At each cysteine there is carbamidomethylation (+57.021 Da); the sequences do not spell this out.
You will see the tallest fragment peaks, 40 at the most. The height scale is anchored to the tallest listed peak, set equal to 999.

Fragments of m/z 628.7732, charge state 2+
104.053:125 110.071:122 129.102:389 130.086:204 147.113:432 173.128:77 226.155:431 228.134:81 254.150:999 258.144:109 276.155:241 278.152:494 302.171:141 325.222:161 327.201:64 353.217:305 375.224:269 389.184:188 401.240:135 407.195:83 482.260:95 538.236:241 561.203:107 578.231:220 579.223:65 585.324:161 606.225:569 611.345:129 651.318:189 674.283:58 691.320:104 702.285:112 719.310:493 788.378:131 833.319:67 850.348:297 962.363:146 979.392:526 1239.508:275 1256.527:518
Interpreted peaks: immonium M = 104.053, immonium H = 110.071, y1-H2O = 129.102, y1-NH3 = 130.086, y1 = 147.113, y2 = 278.152, y3-H2O = 389.184, y3 = 407.195, y4 = 538.236, a5 = 578.231, b5 = 606.225, y5 = 651.318, b6-NH3 = 702.285, b6 = 719.310, y6 = 788.378, b7-NH3 = 833.319, b7 = 850.348, b8-NH3 = 962.363, b8 = 979.392
Suggested sequence: (pyro)-QENNHLMEMK - 0.99
PTMs: cyclisation to pyroglutamate on the N-terminus | Elemental formula: C51H81N15O18S2 | Theoretical neutral mass: 1255.5325 Da | Mass error: -0.6 ppm | Share of listed intensity explained: 53% | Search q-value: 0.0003

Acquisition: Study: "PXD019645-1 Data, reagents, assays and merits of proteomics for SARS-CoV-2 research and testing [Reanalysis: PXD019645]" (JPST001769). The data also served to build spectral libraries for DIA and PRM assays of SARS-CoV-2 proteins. Proteins were digested with trypsin. Acquired on Orbitrap Fusion Lumos.